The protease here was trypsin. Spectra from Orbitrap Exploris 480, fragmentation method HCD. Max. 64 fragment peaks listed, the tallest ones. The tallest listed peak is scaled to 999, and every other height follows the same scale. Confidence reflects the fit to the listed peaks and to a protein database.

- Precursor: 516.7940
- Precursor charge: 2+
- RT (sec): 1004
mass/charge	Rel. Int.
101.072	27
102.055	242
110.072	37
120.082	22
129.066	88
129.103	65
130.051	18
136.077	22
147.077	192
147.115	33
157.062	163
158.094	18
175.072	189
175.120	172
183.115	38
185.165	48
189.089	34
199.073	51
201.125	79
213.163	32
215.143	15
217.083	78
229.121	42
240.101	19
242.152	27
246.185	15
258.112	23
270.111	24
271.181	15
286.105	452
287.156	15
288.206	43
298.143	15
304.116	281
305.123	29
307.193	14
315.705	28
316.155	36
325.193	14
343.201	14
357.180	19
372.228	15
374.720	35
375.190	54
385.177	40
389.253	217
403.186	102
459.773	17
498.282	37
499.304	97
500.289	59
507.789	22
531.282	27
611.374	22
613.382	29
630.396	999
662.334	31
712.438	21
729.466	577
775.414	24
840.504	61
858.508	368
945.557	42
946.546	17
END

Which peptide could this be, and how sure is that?
SSEVLQTLR (confidence 99%)

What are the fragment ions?
101.072 immonium Q, 102.055 immonium E, 147.077 a2, 157.062 b2-H2O, 158.094 y1-NH3, 175.072 b2, 175.120 y1, 185.165 int. VL-CO, 189.089 int. SE-CO, 199.073 int. SE-H2O, 201.125 int. EV-CO, 213.163 int. VL, 217.083 int. SE, 229.121 int. EV, 242.152 int. LQ, 271.181 y2-NH3, 286.105 b3-H2O, 288.206 y2, 304.116 b3, 315.705 y5(2+), 343.201 int. LQT, 372.228 y3-NH3, 375.190 a4, 385.177 b4-H2O, 389.253 y3, 403.186 b4, 499.304 y4-H2O, 500.289 y4-NH3, 507.789 p-H2O(2+), 630.396 y5, 712.438 y6-NH3, 729.466 y6, 840.504 y7-H2O, 858.508 y7

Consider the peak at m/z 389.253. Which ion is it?
At m/z 389.253: y3, corresponding to the last 3 residues (TLR), charge 1+.